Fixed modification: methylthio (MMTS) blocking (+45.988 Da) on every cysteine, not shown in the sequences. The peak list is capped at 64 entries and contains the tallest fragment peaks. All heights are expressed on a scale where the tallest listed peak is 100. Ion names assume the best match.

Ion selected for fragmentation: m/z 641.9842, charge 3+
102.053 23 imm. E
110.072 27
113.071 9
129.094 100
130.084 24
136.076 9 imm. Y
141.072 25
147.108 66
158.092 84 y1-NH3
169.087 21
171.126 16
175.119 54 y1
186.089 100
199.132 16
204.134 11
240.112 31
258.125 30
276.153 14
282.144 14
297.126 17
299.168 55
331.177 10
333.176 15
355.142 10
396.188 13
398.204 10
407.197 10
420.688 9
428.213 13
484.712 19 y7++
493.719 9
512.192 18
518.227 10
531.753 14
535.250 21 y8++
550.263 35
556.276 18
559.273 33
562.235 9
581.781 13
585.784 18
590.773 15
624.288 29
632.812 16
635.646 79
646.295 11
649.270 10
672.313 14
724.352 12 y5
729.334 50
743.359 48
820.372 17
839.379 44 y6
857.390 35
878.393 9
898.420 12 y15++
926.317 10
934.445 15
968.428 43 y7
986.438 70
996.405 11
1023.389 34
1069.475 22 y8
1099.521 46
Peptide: KGKPDTEVTEDEEYKR [90%]
PTMs: none | Molecular formula: C81H130N22O32 | Monoisotopic mass: 1922.9222 Da | Error: +4.5 ppm | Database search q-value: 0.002 | Protein: acetyl-CoA C-acetyltransferase (ACAT1, A0A8V0XE68) | Protein positions: 237-252 | Taxon: Gallus gallus | Observed mass: 1922.931 Da | Order not shown by the fragments: G2-V8, E12-K15
Further peaks fit a co-eluting peptide: NALEQGHQMEK [z=2] - 276.153 y2, 299.168 b3, 407.197 y3, 428.213 b4, 672.313 y5, 729.334 y6, 857.390 y7, 986.438 y8, 1099.521 y9

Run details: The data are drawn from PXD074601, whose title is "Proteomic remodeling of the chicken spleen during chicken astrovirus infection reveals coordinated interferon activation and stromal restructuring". In terms of species, the sample is from Gallus gallus. The study asks how chicken astrovirus infection, linked to white chick syndrome, changes the spleen proteome. Twenty-one-day-old specific-pathogen-free White Leghorn chickens were orally infected with the virus or given PBS, and spleens taken 4 days later were compared by label-free quantitative proteomics and integrated with earlier RNA-seq data. Sample conditions: strain: specific-pathogen-free White Leghorn; material: spleen; time: 4 days post-infection. Digest: trypsin. Note that the instrument was Q Exactive.